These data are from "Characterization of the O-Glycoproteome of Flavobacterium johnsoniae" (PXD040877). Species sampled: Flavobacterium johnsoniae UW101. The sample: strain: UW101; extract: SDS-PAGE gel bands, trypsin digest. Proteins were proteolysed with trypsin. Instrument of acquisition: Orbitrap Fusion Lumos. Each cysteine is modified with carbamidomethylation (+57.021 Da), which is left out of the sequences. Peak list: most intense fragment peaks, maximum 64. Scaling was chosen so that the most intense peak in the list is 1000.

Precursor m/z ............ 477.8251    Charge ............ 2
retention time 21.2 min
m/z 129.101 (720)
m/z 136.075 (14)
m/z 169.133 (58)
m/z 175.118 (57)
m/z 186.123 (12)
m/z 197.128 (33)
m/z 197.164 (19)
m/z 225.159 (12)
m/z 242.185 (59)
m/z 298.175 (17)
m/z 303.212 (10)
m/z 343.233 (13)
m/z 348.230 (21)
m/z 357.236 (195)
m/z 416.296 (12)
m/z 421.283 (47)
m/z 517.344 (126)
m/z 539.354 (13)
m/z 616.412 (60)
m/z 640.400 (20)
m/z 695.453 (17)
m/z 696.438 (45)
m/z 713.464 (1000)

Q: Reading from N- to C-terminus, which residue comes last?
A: R, arginine.

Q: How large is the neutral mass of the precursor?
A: With 1.00728 as the proton mass, (m/z − 1.00728) × 2 = 953.636 Da.

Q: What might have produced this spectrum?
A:
#1 IKPVTLKR, 0.99

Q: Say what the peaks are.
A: 713.464 y6 | 357.236 y6++ | 517.344 y4 | 616.412 y5 | 242.185 b2 | 169.133 internal-PV-CO | 175.118 y1 | 421.283 y7++ | 696.438 y6-NH3 | 197.128 internal-PV | 348.230 y6-H2O++ | 695.453 y6-H2O | 298.175 internal-PVT | 343.233 internal-TLK | 539.354 b5 | 416.296 y3 | 225.159 b2-NH3 | 303.212 y2

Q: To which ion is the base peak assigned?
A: Peak at m/z 713.464, assigned y6: the last 6 residues (PVTLKR), charge 1+.

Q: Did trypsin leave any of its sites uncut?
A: The number of missed sites is 1: after K7.

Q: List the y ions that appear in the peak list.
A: y1, y2, y3, y4, y5, y6 and y7.

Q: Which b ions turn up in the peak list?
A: b2 and b5.